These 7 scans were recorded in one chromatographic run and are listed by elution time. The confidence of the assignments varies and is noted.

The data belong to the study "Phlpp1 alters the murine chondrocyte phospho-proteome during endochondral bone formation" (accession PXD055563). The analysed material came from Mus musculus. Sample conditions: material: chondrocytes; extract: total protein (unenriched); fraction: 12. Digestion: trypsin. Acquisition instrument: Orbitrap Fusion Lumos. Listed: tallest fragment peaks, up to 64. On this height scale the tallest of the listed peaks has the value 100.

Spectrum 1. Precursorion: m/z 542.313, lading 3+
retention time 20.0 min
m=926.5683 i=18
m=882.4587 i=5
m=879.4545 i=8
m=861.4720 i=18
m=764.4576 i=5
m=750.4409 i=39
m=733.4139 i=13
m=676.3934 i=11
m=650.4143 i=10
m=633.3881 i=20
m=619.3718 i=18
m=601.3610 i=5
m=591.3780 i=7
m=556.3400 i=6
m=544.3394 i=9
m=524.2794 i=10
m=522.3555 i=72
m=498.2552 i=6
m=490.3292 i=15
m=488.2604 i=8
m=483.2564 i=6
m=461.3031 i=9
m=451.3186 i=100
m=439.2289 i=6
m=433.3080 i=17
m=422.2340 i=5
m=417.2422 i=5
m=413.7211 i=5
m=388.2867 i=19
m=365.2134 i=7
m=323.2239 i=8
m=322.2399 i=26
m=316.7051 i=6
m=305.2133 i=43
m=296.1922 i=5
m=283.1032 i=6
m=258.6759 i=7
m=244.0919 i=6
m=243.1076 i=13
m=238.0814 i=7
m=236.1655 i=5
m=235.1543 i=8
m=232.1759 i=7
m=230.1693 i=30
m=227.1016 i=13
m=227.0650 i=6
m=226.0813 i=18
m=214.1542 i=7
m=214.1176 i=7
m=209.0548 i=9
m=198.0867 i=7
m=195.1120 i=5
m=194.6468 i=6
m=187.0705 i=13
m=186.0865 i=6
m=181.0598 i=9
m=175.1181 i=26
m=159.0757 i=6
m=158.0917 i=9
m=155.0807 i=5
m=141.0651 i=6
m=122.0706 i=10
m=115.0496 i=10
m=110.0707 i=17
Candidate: K[+304.2071]GEGGQNQAK[+304.2071] - fairly confident, 95%
Backbone bonds with an ion: 8 of 9
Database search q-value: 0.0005
Precursor neutral mass: 1623.917 Da
Peak annotations:
m=926.5683 i=18 (unknown)
m=882.4587 i=5 (unknown)
m=879.4545 i=8 (unknown)
m=861.4720 i=18 (b6)
m=764.4576 i=5 (y4)
m=750.4409 i=39 (unknown)
m=733.4139 i=13 (b5)
m=676.3934 i=11 (b4)
m=650.4143 i=10 (y3)
m=633.3881 i=20 (y3-NH3)
m=619.3718 i=18 (b3)
m=601.3610 i=5 (b3-H2O)
m=591.3780 i=7 (a3)
m=556.3400 i=6 (unknown)
m=544.3394 i=9 (unknown)
m=524.2794 i=10 (unknown)
m=522.3555 i=72 (y2)
m=498.2552 i=6 (unknown)
m=490.3292 i=15 (b2)
m=488.2604 i=8 (b7^2+)
m=483.2564 i=6 (unknown)
m=461.3031 i=9 (unknown)
m=451.3186 i=100 (y1)
m=439.2289 i=6 (unknown)
m=433.3080 i=17 (y1-H2O)
m=422.2340 i=5 (b6-H2O^2+)
m=417.2422 i=5 (unknown)
m=413.7211 i=5 (unknown)
m=388.2867 i=19 (unknown)
m=365.2134 i=7 (unknown)
m=323.2239 i=8 (unknown)
m=322.2399 i=26 (unknown)
m=316.7051 i=6 (unknown)
m=305.2133 i=43 (tag ion)
m=296.1922 i=5 (unknown)
m=283.1032 i=6 (unknown)
m=258.6759 i=7 (unknown)
m=244.0919 i=6 (GEG internal)
m=243.1076 i=13 (GGQ internal)
m=238.0814 i=7 (unknown)
m=236.1655 i=5 (unknown)
m=235.1543 i=8 (unknown)
m=232.1759 i=7 (unknown)
m=230.1693 i=30 (unknown)
m=227.1016 i=13 (unknown)
m=227.0650 i=6 (unknown)
m=226.0813 i=18 (GEG-H2O internal)
m=214.1542 i=7 (unknown)
m=214.1176 i=7 (unknown)
m=209.0548 i=9 (unknown)
m=198.0867 i=7 (unknown)
m=195.1120 i=5 (unknown)
m=194.6468 i=6 (unknown)
m=187.0705 i=13 (unknown)
m=186.0865 i=6 (unknown)
m=181.0598 i=9 (unknown)
m=175.1181 i=26 (unknown)
m=159.0757 i=6 (unknown)
m=158.0917 i=9 (unknown)
m=155.0807 i=5 (unknown)
m=141.0651 i=6 (unknown)
m=122.0706 i=10 (unknown)
m=115.0496 i=10 (unknown)
m=110.0707 i=17 (unknown)

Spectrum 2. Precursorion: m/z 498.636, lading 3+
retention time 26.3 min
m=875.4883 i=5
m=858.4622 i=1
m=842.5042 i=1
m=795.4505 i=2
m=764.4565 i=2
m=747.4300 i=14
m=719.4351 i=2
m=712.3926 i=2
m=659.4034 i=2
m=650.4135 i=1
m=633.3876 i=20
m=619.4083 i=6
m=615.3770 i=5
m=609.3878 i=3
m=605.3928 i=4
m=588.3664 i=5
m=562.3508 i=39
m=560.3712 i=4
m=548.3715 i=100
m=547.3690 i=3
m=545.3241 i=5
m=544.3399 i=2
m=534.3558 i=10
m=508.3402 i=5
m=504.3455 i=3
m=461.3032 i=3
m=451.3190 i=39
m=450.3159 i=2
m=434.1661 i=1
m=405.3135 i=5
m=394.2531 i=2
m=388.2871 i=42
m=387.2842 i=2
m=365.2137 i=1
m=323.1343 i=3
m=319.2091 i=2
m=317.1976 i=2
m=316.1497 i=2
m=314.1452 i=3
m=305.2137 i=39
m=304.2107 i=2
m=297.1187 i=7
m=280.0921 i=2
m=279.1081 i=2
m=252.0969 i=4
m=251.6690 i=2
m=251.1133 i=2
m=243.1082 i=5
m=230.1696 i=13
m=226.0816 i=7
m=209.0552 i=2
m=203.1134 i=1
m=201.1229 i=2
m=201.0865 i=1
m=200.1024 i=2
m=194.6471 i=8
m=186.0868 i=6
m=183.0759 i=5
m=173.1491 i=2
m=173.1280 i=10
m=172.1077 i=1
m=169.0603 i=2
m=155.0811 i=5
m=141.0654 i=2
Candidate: K[+304.2071]EANQAPK[+304.2071] - fairly confident, 85%
Backbone bonds with an ion: 6 of 7
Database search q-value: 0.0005
Precursor neutral mass: 1492.886 Da
Peak annotations:
m=875.4883 i=5 (b5)
m=858.4622 i=1 (b5-NH3)
m=842.5042 i=1 (unknown)
m=795.4505 i=2 (unknown)
m=764.4565 i=2 (unknown)
m=747.4300 i=14 (b4)
m=719.4351 i=2 (a4)
m=712.3926 i=2 (unknown)
m=659.4034 i=2 (unknown)
m=650.4135 i=1 (unknown)
m=633.3876 i=20 (b3)
m=619.4083 i=6 (y3)
m=615.3770 i=5 (b3-H2O)
m=609.3878 i=3 (unknown)
m=605.3928 i=4 (a3)
m=588.3664 i=5 (unknown)
m=562.3508 i=39 (b2)
m=560.3712 i=4 (unknown)
m=548.3715 i=100 (y2)
m=547.3690 i=3 (unknown)
m=545.3241 i=5 (b2-NH3)
m=544.3399 i=2 (b2-H2O)
m=534.3558 i=10 (a2)
m=508.3402 i=5 (unknown)
m=504.3455 i=3 (unknown)
m=461.3032 i=3 (unknown)
m=451.3190 i=39 (y1)
m=450.3159 i=2 (unknown)
m=434.1661 i=1 (unknown)
m=405.3135 i=5 (a1)
m=394.2531 i=2 (unknown)
m=388.2871 i=42 (unknown)
m=387.2842 i=2 (unknown)
m=365.2137 i=1 (b4-H2O^2+)
m=323.1343 i=3 (unknown)
m=319.2091 i=2 (unknown)
m=317.1976 i=2 (b3^2+)
m=316.1497 i=2 (unknown)
m=314.1452 i=3 (ANQ internal)
m=305.2137 i=39 (tag ion)
m=304.2107 i=2 (unknown)
m=297.1187 i=7 (unknown)
m=280.0921 i=2 (unknown)
m=279.1081 i=2 (unknown)
m=252.0969 i=4 (unknown)
m=251.6690 i=2 (unknown)
m=251.1133 i=2 (unknown)
m=243.1082 i=5 (NQ internal)
m=230.1696 i=13 (unknown)
m=226.0816 i=7 (unknown)
m=209.0552 i=2 (unknown)
m=203.1134 i=1 (unknown)
m=201.1229 i=2 (unknown)
m=201.0865 i=1 (EA internal)
m=200.1024 i=2 (QA internal)
m=194.6471 i=8 (unknown)
m=186.0868 i=6 (AN internal)
m=183.0759 i=5 (EA-H2O internal)
m=173.1491 i=2 (unknown)
m=173.1280 i=10 (unknown)
m=172.1077 i=1 (QA-CO internal)
m=169.0603 i=2 (unknown)
m=155.0811 i=5 (unknown)
m=141.0654 i=2 (unknown)

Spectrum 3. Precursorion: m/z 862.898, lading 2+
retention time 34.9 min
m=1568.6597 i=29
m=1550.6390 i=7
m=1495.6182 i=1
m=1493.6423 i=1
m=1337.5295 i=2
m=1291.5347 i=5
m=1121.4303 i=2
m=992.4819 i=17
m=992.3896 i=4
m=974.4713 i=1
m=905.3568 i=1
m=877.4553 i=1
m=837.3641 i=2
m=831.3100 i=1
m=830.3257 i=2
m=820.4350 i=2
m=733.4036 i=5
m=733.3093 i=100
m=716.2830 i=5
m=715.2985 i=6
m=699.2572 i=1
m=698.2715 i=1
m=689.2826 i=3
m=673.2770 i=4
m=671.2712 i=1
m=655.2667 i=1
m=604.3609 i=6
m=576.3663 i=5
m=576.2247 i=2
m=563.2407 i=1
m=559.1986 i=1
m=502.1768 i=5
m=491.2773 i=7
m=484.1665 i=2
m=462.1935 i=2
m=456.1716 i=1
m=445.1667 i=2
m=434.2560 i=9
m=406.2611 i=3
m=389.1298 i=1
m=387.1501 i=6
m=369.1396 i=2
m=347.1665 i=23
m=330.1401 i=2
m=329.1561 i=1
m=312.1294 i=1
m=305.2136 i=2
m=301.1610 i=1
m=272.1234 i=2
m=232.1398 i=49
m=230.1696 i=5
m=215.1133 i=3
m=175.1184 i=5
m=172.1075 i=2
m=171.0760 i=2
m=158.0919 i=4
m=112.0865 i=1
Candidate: [+304.2071]-EGIESGDP[+15.9949]GTDDGR - leaning, 75%
Precursor neutral mass: 1723.781 Da
Peak annotations:
m=1568.6597 i=29 (unknown)
m=1550.6390 i=7 (unknown)
m=1495.6182 i=1 (unknown)
m=1493.6423 i=1 (b12)
m=1337.5295 i=2 (unknown)
m=1291.5347 i=5 (y13)
m=1121.4303 i=2 (y11)
m=992.4819 i=17 (b7)
m=992.3896 i=4 (y10)
m=974.4713 i=1 (b7-H2O)
m=905.3568 i=1 (y9)
m=877.4553 i=1 (b6)
m=837.3641 i=2 (unknown)
m=831.3100 i=1 (y8-NH3)
m=830.3257 i=2 (y8-H2O)
m=820.4350 i=2 (b5)
m=733.4036 i=5 (b4)
m=733.3093 i=100 (y7)
m=716.2830 i=5 (y7-NH3)
m=715.2985 i=6 (y7-H2O)
m=699.2572 i=1 (unknown)
m=698.2715 i=1 (unknown)
m=689.2826 i=3 (unknown)
m=673.2770 i=4 (unknown)
m=671.2712 i=1 (unknown)
m=655.2667 i=1 (unknown)
m=604.3609 i=6 (b3)
m=576.3663 i=5 (a3)
m=576.2247 i=2 (unknown)
m=563.2407 i=1 (y5)
m=559.1986 i=1 (P[+15.9949]GTDDG internal)
m=502.1768 i=5 (P[+15.9949]GTDD internal)
m=491.2773 i=7 (b2)
m=484.1665 i=2 (unknown)
m=462.1935 i=2 (y4)
m=456.1716 i=1 (unknown)
m=445.1667 i=2 (y4-NH3)
m=434.2560 i=9 (b1)
m=406.2611 i=3 (a1)
m=389.1298 i=1 (ESGD internal)
m=387.1501 i=6 (DP[+15.9949]GT internal)
m=369.1396 i=2 (unknown)
m=347.1665 i=23 (y3)
m=330.1401 i=2 (y3-NH3)
m=329.1561 i=1 (y3-H2O)
m=312.1294 i=1 (unknown)
m=305.2136 i=2 (tag ion)
m=301.1610 i=1 (unknown)
m=272.1234 i=2 (P[+15.9949]GT internal)
m=232.1398 i=49 (y2)
m=230.1696 i=5 (unknown)
m=215.1133 i=3 (y2-NH3)
m=175.1184 i=5 (y1)
m=172.1075 i=2 (unknown)
m=171.0760 i=2 (P[+15.9949]G internal)
m=158.0919 i=4 (y1-NH3)
m=112.0865 i=1 (imm R-NH3)

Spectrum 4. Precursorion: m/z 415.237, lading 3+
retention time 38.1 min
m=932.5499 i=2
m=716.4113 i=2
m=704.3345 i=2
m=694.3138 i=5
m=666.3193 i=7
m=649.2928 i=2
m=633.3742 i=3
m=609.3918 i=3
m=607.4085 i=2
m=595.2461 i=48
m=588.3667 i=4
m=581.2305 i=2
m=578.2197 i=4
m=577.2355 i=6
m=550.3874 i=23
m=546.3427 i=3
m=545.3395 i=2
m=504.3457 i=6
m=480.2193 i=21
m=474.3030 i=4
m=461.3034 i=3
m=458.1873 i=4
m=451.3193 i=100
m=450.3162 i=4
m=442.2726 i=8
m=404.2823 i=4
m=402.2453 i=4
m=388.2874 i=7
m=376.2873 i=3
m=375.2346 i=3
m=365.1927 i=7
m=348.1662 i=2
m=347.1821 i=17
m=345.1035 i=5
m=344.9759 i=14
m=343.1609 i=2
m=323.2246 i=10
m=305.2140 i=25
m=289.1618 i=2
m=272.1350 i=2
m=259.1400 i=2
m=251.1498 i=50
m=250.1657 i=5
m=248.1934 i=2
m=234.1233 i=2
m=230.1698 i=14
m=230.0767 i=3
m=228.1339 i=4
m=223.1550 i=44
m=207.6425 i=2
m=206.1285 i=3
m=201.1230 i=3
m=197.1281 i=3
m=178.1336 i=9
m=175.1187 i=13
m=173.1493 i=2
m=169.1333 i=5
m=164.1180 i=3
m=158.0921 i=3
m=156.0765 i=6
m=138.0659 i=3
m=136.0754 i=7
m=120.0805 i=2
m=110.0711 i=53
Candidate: HLNDDVVK[+304.2071] - confident, 99%
Backbone bonds with an ion: 6 of 7
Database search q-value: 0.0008
Precursor neutral mass: 1242.689 Da
Peak annotations:
m=932.5499 i=2 (unknown)
m=716.4113 i=2 (unknown)
m=704.3345 i=2 (unknown)
m=694.3138 i=5 (b6)
m=666.3193 i=7 (a6)
m=649.2928 i=2 (unknown)
m=633.3742 i=3 (unknown)
m=609.3918 i=3 (unknown)
m=607.4085 i=2 (unknown)
m=595.2461 i=48 (b5)
m=588.3667 i=4 (unknown)
m=581.2305 i=2 (unknown)
m=578.2197 i=4 (b5-NH3)
m=577.2355 i=6 (b5-H2O)
m=550.3874 i=23 (y2)
m=546.3427 i=3 (unknown)
m=545.3395 i=2 (unknown)
m=504.3457 i=6 (unknown)
m=480.2193 i=21 (b4)
m=474.3030 i=4 (unknown)
m=461.3034 i=3 (unknown)
m=458.1873 i=4 (LNDD internal)
m=451.3193 i=100 (y1)
m=450.3162 i=4 (unknown)
m=442.2726 i=8 (unknown)
m=404.2823 i=4 (unknown)
m=402.2453 i=4 (unknown)
m=388.2874 i=7 (unknown)
m=376.2873 i=3 (unknown)
m=375.2346 i=3 (unknown)
m=365.1927 i=7 (b3)
m=348.1662 i=2 (b3-NH3)
m=347.1821 i=17 (b3-H2O)
m=345.1035 i=5 (NDD internal)
m=344.9759 i=14 (unknown)
m=343.1609 i=2 (LND internal)
m=323.2246 i=10 (unknown)
m=305.2140 i=25 (tag ion)
m=289.1618 i=2 (unknown)
m=272.1350 i=2 (unknown)
m=259.1400 i=2 (unknown)
m=251.1498 i=50 (b2)
m=250.1657 i=5 (unknown)
m=248.1934 i=2 (unknown)
m=234.1233 i=2 (unknown)
m=230.1698 i=14 (unknown)
m=230.0767 i=3 (ND internal)
m=228.1339 i=4 (LN internal)
m=223.1550 i=44 (a2)
m=207.6425 i=2 (unknown)
m=206.1285 i=3 (unknown)
m=201.1230 i=3 (unknown)
m=197.1281 i=3 (unknown)
m=178.1336 i=9 (unknown)
m=175.1187 i=13 (unknown)
m=173.1493 i=2 (unknown)
m=169.1333 i=5 (unknown)
m=164.1180 i=3 (unknown)
m=158.0921 i=3 (unknown)
m=156.0765 i=6 (unknown)
m=138.0659 i=3 (unknown)
m=136.0754 i=7 (unknown)
m=120.0805 i=2 (unknown)
m=110.0711 i=53 (imm H)

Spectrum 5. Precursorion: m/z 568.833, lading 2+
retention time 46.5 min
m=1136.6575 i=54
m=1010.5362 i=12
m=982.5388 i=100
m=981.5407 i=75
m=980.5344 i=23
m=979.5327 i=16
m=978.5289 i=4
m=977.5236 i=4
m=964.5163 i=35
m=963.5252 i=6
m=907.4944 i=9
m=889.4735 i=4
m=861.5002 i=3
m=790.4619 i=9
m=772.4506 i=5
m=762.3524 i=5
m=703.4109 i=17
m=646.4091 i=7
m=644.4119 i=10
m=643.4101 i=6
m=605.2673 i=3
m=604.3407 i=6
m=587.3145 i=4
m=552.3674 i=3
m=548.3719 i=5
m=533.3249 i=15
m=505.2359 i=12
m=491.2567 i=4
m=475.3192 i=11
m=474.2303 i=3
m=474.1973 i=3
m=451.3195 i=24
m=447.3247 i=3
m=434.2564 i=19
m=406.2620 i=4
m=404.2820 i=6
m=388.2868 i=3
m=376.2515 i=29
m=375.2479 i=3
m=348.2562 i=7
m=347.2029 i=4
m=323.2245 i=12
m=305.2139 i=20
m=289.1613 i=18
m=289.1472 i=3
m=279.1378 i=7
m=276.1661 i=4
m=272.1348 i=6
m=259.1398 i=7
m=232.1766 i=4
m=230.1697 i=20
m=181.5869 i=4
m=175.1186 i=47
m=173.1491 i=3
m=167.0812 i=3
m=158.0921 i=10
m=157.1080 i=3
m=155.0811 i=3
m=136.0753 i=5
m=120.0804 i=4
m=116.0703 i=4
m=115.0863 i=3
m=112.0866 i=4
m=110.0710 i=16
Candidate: [+304.2071]-Q[+0.9840]VLGSATR - confident, 99%
Backbone bonds with an ion: 6 of 7
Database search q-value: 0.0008
Precursor neutral mass: 1135.651 Da
Peak annotations:
m=1136.6575 i=54 (prec)
m=1010.5362 i=12 (unknown)
m=982.5388 i=100 (unknown)
m=981.5407 i=75 (unknown)
m=980.5344 i=23 (unknown)
m=979.5327 i=16 (unknown)
m=978.5289 i=4 (unknown)
m=977.5236 i=4 (unknown)
m=964.5163 i=35 (unknown)
m=963.5252 i=6 (unknown)
m=907.4944 i=9 (unknown)
m=889.4735 i=4 (unknown)
m=861.5002 i=3 (b6)
m=790.4619 i=9 (b5)
m=772.4506 i=5 (b5-H2O)
m=762.3524 i=5 (unknown)
m=703.4109 i=17 (y7)
m=646.4091 i=7 (b3)
m=644.4119 i=10 (unknown)
m=643.4101 i=6 (unknown)
m=605.2673 i=3 (unknown)
m=604.3407 i=6 (y6)
m=587.3145 i=4 (y6-NH3)
m=552.3674 i=3 (unknown)
m=548.3719 i=5 (unknown)
m=533.3249 i=15 (b2)
m=505.2359 i=12 (unknown)
m=491.2567 i=4 (y5)
m=475.3192 i=11 (unknown)
m=474.2303 i=3 (y5-NH3)
m=474.1973 i=3 (unknown)
m=451.3195 i=24 (unknown)
m=447.3247 i=3 (unknown)
m=434.2564 i=19 (b1)
m=406.2620 i=4 (a1)
m=404.2820 i=6 (unknown)
m=388.2868 i=3 (unknown)
m=376.2515 i=29 (unknown)
m=375.2479 i=3 (unknown)
m=348.2562 i=7 (unknown)
m=347.2029 i=4 (y3)
m=323.2245 i=12 (unknown)
m=305.2139 i=20 (tag ion)
m=289.1613 i=18 (unknown)
m=289.1472 i=3 (unknown)
m=279.1378 i=7 (unknown)
m=276.1661 i=4 (y2)
m=272.1348 i=6 (unknown)
m=259.1398 i=7 (y2-NH3)
m=232.1766 i=4 (unknown)
m=230.1697 i=20 (unknown)
m=181.5869 i=4 (unknown)
m=175.1186 i=47 (y1)
m=173.1491 i=3 (unknown)
m=167.0812 i=3 (unknown)
m=158.0921 i=10 (y1-NH3)
m=157.1080 i=3 (y1-H2O)
m=155.0811 i=3 (unknown)
m=136.0753 i=5 (unknown)
m=120.0804 i=4 (unknown)
m=116.0703 i=4 (unknown)
m=115.0863 i=3 (unknown)
m=112.0866 i=4 (imm R-NH3)
m=110.0710 i=16 (unknown)

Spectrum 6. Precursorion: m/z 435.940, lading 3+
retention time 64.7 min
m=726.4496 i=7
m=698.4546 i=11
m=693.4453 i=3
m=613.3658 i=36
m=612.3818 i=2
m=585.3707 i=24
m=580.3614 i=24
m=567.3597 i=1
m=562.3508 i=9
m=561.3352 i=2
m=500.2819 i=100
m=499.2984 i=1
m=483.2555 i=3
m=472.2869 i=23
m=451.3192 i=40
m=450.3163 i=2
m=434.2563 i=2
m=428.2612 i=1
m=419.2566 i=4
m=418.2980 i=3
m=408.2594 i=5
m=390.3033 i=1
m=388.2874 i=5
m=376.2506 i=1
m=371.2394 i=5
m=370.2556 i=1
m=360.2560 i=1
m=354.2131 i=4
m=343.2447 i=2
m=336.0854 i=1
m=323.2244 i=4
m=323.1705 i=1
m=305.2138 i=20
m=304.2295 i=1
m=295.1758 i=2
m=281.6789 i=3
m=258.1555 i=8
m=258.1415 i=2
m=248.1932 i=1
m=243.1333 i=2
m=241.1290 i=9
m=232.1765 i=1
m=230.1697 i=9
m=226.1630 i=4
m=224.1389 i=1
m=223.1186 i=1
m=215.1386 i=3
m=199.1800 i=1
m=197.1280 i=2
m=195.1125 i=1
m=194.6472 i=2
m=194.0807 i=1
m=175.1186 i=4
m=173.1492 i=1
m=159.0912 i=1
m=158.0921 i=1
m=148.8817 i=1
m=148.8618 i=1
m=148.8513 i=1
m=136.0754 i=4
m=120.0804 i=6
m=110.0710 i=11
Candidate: TRLEILEK[+304.2071] - confident, 99%
Backbone bonds with an ion: 6 of 7
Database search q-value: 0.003
Precursor neutral mass: 1304.798 Da
Peak annotations:
m=726.4496 i=7 (b6)
m=698.4546 i=11 (a6)
m=693.4453 i=3 (y3)
m=613.3658 i=36 (b5)
m=612.3818 i=2 (unknown)
m=585.3707 i=24 (a5)
m=580.3614 i=24 (y2)
m=567.3597 i=1 (unknown)
m=562.3508 i=9 (y2-H2O)
m=561.3352 i=2 (unknown)
m=500.2819 i=100 (b4)
m=499.2984 i=1 (unknown)
m=483.2555 i=3 (b4-NH3)
m=472.2869 i=23 (a4)
m=451.3192 i=40 (y1)
m=450.3163 i=2 (unknown)
m=434.2563 i=2 (unknown)
m=428.2612 i=1 (unknown)
m=419.2566 i=4 (unknown)
m=418.2980 i=3 (unknown)
m=408.2594 i=5 (unknown)
m=390.3033 i=1 (unknown)
m=388.2874 i=5 (unknown)
m=376.2506 i=1 (unknown)
m=371.2394 i=5 (b3)
m=370.2556 i=1 (unknown)
m=360.2560 i=1 (unknown)
m=354.2131 i=4 (b3-NH3)
m=343.2447 i=2 (a3)
m=336.0854 i=1 (unknown)
m=323.2244 i=4 (unknown)
m=323.1705 i=1 (unknown)
m=305.2138 i=20 (tag ion)
m=304.2295 i=1 (unknown)
m=295.1758 i=2 (unknown)
m=281.6789 i=3 (y2-H2O^2+)
m=258.1555 i=8 (b2)
m=258.1415 i=2 (unknown)
m=248.1932 i=1 (unknown)
m=243.1333 i=2 (LE internal)
m=241.1290 i=9 (b2-NH3)
m=232.1765 i=1 (unknown)
m=230.1697 i=9 (unknown)
m=226.1630 i=4 (y1^2+)
m=224.1389 i=1 (unknown)
m=223.1186 i=1 (unknown)
m=215.1386 i=3 (LE-CO internal)
m=199.1800 i=1 (unknown)
m=197.1280 i=2 (unknown)
m=195.1125 i=1 (unknown)
m=194.6472 i=2 (unknown)
m=194.0807 i=1 (unknown)
m=175.1186 i=4 (unknown)
m=173.1492 i=1 (unknown)
m=159.0912 i=1 (unknown)
m=158.0921 i=1 (unknown)
m=148.8817 i=1 (unknown)
m=148.8618 i=1 (unknown)
m=148.8513 i=1 (unknown)
m=136.0754 i=4 (unknown)
m=120.0804 i=6 (unknown)
m=110.0710 i=11 (unknown)

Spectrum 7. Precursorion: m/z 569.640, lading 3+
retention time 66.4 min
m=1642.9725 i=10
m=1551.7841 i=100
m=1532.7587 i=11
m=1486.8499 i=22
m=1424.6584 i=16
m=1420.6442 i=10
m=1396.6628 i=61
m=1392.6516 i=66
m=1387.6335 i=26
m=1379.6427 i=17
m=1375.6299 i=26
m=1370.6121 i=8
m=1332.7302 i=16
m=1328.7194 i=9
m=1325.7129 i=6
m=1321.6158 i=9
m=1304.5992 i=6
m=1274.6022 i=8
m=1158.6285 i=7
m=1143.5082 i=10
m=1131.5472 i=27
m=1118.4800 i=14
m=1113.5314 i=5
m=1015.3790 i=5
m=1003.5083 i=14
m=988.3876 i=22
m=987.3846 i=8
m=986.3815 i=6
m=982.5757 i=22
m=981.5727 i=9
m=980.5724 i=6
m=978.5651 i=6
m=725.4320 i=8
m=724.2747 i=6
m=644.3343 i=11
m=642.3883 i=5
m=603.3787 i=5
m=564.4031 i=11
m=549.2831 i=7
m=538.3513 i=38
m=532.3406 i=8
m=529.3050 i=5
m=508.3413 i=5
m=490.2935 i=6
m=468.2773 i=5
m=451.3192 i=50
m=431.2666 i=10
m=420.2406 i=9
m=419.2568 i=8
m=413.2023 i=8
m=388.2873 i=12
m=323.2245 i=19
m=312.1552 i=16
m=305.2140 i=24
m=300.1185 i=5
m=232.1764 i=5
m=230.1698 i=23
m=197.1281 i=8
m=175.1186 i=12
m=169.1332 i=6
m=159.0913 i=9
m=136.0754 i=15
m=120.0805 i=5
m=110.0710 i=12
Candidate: [+304.2071]-DEINETDLK[+304.2071], carrying a sodium ion in place of a proton (+21.982 Da) at an undetermined site - doubtful, 30%
Precursor neutral mass: 1705.898 Da
Peak annotations:
m=1642.9725 i=10 (unknown)
m=1551.7841 i=100 (unknown)
m=1532.7587 i=11 (unknown)
m=1486.8499 i=22 (unknown)
m=1424.6584 i=16 (unknown)
m=1420.6442 i=10 (unknown)
m=1396.6628 i=61 (unknown)
m=1392.6516 i=66 (unknown)
m=1387.6335 i=26 (unknown)
m=1379.6427 i=17 (unknown)
m=1375.6299 i=26 (unknown)
m=1370.6121 i=8 (unknown)
m=1332.7302 i=16 (unknown)
m=1328.7194 i=9 (unknown)
m=1325.7129 i=6 (unknown)
m=1321.6158 i=9 (unknown)
m=1304.5992 i=6 (unknown)
m=1274.6022 i=8 (unknown)
m=1158.6285 i=7 (y7)
m=1143.5082 i=10 (b7)
m=1131.5472 i=27 (unknown)
m=1118.4800 i=14 (unknown)
m=1113.5314 i=5 (unknown)
m=1015.3790 i=5 (unknown)
m=1003.5083 i=14 (unknown)
m=988.3876 i=22 (unknown)
m=987.3846 i=8 (unknown)
m=986.3815 i=6 (unknown)
m=982.5757 i=22 (unknown)
m=981.5727 i=9 (unknown)
m=980.5724 i=6 (unknown)
m=978.5651 i=6 (unknown)
m=725.4320 i=8 (unknown)
m=724.2747 i=6 (unknown)
m=644.3343 i=11 (y8^2+)
m=642.3883 i=5 (unknown)
m=603.3787 i=5 (unknown)
m=564.4031 i=11 (y2)
m=549.2831 i=7 (b2)
m=538.3513 i=38 (unknown)
m=532.3406 i=8 (unknown)
m=529.3050 i=5 (unknown)
m=508.3413 i=5 (unknown)
m=490.2935 i=6 (unknown)
m=468.2773 i=5 (unknown)
m=451.3192 i=50 (y1)
m=431.2666 i=10 (unknown)
m=420.2406 i=9 (b1)
m=419.2568 i=8 (unknown)
m=413.2023 i=8 (unknown)
m=388.2873 i=12 (unknown)
m=323.2245 i=19 (unknown)
m=312.1552 i=16 (unknown)
m=305.2140 i=24 (tag ion)
m=300.1185 i=5 (unknown)
m=232.1764 i=5 (unknown)
m=230.1698 i=23 (unknown)
m=197.1281 i=8 (unknown)
m=175.1186 i=12 (unknown)
m=169.1332 i=6 (unknown)
m=159.0913 i=9 (unknown)
m=136.0754 i=15 (unknown)
m=120.0805 i=5 (unknown)
m=110.0710 i=12 (unknown)